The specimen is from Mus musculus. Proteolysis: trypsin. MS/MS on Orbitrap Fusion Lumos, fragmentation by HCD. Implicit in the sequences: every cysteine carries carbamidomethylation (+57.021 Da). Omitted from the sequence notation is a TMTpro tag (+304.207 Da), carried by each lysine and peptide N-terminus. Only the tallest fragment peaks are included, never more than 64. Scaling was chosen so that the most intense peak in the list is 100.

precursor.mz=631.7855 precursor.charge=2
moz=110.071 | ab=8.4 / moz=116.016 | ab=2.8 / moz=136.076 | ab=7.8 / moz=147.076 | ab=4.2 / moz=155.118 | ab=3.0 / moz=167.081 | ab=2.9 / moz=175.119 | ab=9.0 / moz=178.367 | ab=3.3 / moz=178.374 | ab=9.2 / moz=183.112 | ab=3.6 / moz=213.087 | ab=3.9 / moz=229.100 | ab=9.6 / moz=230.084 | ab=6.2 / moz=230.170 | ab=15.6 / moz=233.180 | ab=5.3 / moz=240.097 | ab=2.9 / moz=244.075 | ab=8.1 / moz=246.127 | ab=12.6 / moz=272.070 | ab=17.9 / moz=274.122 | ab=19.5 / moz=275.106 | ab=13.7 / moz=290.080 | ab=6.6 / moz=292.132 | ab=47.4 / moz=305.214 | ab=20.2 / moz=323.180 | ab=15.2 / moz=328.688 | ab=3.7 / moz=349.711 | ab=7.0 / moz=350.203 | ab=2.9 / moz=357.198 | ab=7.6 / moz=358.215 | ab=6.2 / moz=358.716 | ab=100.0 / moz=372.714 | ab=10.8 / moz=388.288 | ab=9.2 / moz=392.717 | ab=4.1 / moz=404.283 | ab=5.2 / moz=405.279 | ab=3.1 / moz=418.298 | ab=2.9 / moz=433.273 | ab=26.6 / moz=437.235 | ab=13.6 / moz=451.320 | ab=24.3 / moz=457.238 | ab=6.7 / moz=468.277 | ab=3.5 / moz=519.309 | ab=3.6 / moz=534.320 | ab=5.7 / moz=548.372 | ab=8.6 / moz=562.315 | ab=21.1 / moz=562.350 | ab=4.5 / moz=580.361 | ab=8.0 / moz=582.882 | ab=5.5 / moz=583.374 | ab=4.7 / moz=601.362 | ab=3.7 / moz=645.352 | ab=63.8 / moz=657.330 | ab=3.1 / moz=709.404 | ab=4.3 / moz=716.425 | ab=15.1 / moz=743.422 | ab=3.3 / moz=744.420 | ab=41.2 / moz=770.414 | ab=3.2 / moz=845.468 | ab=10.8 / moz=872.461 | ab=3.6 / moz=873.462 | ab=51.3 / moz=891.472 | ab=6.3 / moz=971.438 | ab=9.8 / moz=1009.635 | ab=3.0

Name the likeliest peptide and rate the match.
QET(+79.97)VECL, 99%

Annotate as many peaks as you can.
y2+ +CL = 292.132; b1+ +Q = 433.273; b2+ +E = 562.315; b5+ +T(+79.97)VE = 971.438; y2-H2O+ = 274.122; b3-H3PO4+ = 645.352; b4-H3PO4+ = 744.420; b5-H3PO4+ = 873.462; a1+ = 405.279; a2+ = 534.320; cleaved tag = 305.214

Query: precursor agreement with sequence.
The calculated m/z is 631.7866, so the error is -1.7 ppm.

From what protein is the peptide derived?
Calcium/calmodulin-dependent protein kinase type II subunit beta (Camk2b, P28652), residues 285 to 291 (not unique: other genes encoding it, 1).

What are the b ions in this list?
b1, b2 and b5.